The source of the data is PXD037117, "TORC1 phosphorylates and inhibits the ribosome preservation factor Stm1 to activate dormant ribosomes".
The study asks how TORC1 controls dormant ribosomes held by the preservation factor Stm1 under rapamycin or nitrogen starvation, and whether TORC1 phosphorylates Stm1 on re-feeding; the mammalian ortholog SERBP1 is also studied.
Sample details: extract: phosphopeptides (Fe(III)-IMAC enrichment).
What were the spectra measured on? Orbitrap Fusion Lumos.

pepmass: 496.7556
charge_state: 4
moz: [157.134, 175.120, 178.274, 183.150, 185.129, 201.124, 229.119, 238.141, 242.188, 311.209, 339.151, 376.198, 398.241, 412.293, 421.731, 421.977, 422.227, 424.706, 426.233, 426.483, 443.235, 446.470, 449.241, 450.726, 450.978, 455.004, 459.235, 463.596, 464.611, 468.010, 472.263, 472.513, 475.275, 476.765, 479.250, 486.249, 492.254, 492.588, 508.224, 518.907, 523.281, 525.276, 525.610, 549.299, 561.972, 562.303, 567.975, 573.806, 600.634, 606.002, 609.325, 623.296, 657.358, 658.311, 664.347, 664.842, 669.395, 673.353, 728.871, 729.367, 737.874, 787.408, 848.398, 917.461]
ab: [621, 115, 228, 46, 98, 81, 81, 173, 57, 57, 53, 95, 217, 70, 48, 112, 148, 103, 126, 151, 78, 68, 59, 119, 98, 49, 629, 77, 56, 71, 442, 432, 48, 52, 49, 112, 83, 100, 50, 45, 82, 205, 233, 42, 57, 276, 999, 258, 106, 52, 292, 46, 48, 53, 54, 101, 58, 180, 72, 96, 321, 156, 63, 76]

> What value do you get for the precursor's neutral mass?
Neutral mass: 1982.993 Da; formula: (m/z − 1.00728) × 4.

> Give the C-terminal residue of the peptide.
Arginine (R)

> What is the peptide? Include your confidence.
AIKVEQATKPS(ph)FESGRR
Chance of being right: 98%

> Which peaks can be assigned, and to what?
175.120,y1
475.275,y4
238.141,y4^2+
376.198,y6^2+
508.224,y8^2+
339.151,y8^3+
658.311,y11^2+
600.634,y15^3+
450.726,y15^4+
185.129,b2
412.293,b4
669.395,b6
917.461,y8-H3PO4
459.235,y8-H3PO4^2+
523.281,y9-H3PO4^2+
573.806,y10-H3PO4^2+
609.325,y11-H3PO4^2+
673.353,y12-H3PO4^2+
737.874,y13-H3PO4^2+
787.408,y14-H3PO4^2+
157.134,a2
472.263,p-H3PO4^4+
492.254,p-H2O^4+
201.124,internal VE-CO
229.119,internal VE
242.188,internal IK
398.241,internal ATKP
450.978,y15^4+ isotope
472.513,p-H3PO4^4+ isotope